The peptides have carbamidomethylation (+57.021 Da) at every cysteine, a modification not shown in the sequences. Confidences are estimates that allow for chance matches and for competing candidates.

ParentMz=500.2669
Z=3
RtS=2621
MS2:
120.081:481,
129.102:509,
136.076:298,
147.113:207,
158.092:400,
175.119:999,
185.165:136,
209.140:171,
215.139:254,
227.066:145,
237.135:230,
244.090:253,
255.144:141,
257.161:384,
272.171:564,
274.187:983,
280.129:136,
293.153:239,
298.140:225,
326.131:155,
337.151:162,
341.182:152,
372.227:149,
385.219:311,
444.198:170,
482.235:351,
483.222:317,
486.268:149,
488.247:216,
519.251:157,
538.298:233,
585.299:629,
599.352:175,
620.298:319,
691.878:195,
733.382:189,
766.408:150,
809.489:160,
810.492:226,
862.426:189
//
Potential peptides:
1. HVSTLVELTNTER [99%]
Modified residues: none; Formula: C63H107N19O23; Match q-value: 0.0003; Protein match: Galactose-1-phosphate uridylyltransferase (Ferpe_0845, H9UBR8); Organism: Fervidobacterium pennivorans; Neutral mass: 1497.779 Da; Residues whose order the peaks leave open: H1-V2, S3-L5, N10-E12
Identified fragments: [(158.09, "y1-17"), (175.12, "y1"), (209.14, "a2"), (237.14, "b2"), (519.25, "y4"), (538.30, "b5"), (620.30, "y5"), (733.38, "y6"), (766.41, "b7"), (862.43, "y7")]
Likely interfering peptide: ITDRIPLTPSEPR (3+, m/z 498.95): b2 215.14, y2 272.17, b4 486.27, y4 488.25, y5 585.30, b5 599.35, b7 809.49

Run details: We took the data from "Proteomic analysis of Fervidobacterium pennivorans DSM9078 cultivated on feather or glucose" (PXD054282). Species: Fervidobacterium pennivorans DSM 9078. Sample details: strain: DSM 9078; genome: CP003260. Digest: trypsin. Spectrometer: Orbitrap Exploris 480.